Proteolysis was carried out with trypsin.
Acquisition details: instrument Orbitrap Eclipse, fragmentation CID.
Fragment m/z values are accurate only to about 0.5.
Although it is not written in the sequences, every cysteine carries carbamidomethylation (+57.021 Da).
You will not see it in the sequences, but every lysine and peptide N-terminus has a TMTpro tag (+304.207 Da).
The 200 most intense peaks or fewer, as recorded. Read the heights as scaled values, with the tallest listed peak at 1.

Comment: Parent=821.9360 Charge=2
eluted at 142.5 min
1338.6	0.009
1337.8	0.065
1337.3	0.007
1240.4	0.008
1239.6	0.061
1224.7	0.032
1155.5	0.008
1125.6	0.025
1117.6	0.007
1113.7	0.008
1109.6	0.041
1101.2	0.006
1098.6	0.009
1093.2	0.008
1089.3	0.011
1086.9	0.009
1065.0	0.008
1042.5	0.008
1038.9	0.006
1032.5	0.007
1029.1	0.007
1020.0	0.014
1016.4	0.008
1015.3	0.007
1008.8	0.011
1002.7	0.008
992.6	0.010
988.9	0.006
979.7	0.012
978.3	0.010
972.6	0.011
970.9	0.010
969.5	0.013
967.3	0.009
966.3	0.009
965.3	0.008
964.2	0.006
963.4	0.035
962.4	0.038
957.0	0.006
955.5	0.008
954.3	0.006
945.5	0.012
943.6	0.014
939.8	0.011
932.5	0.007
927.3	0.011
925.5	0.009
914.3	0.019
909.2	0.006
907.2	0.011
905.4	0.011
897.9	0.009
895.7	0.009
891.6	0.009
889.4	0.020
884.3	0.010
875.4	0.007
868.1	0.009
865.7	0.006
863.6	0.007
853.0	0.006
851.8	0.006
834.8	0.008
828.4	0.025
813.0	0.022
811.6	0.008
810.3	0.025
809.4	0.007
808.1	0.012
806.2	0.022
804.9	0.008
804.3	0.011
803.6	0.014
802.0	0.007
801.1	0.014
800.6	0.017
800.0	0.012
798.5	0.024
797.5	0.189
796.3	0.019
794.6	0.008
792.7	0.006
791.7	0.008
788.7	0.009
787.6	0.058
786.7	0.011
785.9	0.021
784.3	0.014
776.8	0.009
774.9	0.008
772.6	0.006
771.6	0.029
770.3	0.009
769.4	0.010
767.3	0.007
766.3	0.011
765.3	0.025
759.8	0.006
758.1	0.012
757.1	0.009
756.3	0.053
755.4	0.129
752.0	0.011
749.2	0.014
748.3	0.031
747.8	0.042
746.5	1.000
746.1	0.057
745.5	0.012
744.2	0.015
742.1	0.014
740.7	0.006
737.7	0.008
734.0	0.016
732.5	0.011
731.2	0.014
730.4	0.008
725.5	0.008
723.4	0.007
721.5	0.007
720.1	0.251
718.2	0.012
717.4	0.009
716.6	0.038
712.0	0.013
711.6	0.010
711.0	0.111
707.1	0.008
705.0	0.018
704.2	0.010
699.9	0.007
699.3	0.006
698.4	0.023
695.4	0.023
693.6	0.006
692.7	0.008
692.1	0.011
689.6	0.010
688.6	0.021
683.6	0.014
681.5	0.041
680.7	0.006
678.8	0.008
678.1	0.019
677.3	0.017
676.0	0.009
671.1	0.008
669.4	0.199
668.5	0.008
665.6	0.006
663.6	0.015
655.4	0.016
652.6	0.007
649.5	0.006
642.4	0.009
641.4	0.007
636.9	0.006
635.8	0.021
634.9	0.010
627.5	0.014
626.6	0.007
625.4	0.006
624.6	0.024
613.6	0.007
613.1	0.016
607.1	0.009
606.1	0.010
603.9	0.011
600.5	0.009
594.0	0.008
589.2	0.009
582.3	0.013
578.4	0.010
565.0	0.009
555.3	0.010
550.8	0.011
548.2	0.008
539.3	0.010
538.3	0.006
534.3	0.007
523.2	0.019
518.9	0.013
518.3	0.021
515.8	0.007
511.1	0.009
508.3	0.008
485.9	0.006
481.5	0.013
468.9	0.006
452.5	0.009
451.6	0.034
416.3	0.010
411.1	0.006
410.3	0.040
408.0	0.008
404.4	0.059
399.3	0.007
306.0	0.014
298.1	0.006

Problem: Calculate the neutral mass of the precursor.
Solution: Result 1641.857 Da; calc: (m/z − 1.00728) × 2.

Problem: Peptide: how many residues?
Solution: Its length is 12 residues.

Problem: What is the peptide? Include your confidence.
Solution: VNPTVFFDITAD
Confidence: 99%
Runners-up: -

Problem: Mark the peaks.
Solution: 404.4 = b1+, 518.3 = b2+, 681.5 = y6+, 688.6 = a4+, 698.4 = b4-H2O+, 699.3 = b4-H2O+ iso1, 716.6 = b4+, 787.6 = a5+, 797.5 = b5-H2O+, 810.3 = y7-H2O+, 813.0 = precursor-H2O++, 828.4 = y7+, 1109.6 = b7+, 1125.6 = y10+, 1224.7 = b8+, 1239.6 = y11+, 1240.4 = y11+ iso1, 1337.8 = b9+, 1338.6 = b9+ iso1

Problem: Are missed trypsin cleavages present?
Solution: None were missed.

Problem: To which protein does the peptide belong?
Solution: Peptidyl-prolyl cis-trans isomerase A (Ppia, P17742), residues 2 to 13.

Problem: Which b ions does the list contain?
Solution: b1, b2, b4, b7, b8 and b9.